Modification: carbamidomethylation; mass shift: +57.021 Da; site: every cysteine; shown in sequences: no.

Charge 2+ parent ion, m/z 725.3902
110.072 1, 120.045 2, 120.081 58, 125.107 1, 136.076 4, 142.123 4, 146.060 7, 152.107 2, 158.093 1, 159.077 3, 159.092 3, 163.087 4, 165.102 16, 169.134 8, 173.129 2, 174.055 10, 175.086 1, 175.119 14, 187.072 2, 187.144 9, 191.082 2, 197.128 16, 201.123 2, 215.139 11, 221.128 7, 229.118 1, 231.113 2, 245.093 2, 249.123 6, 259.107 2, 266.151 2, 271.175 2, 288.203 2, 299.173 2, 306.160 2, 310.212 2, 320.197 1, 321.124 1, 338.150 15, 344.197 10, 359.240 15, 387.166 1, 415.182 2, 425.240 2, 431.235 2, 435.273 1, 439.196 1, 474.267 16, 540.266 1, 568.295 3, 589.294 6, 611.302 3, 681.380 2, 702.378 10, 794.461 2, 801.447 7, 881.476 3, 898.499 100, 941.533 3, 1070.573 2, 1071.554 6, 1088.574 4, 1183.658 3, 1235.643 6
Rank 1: LTFW[Trp->Kynurenin]PVIDDAIR
Assignment confidence: 0.90
Calculated monoisotopic mass: 1448.7664 Da | Precursor error: -0.4 ppm | Intensity explained: 79% | Cleavages seen: 10 of 11 | Precursor neutral mass: 1448.766 Da
Labelled peaks: Imm-F (120.081) | y1-NH3 (158.093) | internal DA-CO (159.077) | Imm-W (159.092) | y1 (175.119) | internal DA (187.072) | a2 (187.144) | b2-H2O (197.128) | internal ID-CO (201.123) | b2 (215.139) | internal TF-CO (221.128) | internal ID (229.118) | internal TF-H2O (231.113) | internal TF (249.123) | y2-NH3 (271.175) | y2 (288.203) | internal PVI (310.212) | internal FW[Trp->Kynurenin] (338.150) | b3-H2O (344.197) | y3 (359.240) | internal IDDA (415.182) | internal PVID (425.240) | internal TFW[Trp->Kynurenin] (439.196) | y4 (474.267) | internal PVIDD (540.266) | y5 (589.294) | internal PVIDDA (611.302) | y6 (702.378) | y7 (801.447) | y8-NH3 (881.476) | y8 (898.499) | y9-NH3 (1071.554) | y9 (1088.574) | y10 (1235.643)

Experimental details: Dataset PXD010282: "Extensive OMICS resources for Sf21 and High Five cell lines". The study's record names Spodoptera frugiperda and Trichoplusia ni. Experimental condition: strain: Sf21; material: cells; extract: tryptic peptides, high pH reversed-phase prefractionated; method: MaxQuant Andromeda peak list, HCD FTMS. The enzyme used for digestion was trypsin. These are deconvoluted peaks, so an ion of higher charge, the precursor included, can appear at its 1+ m/z.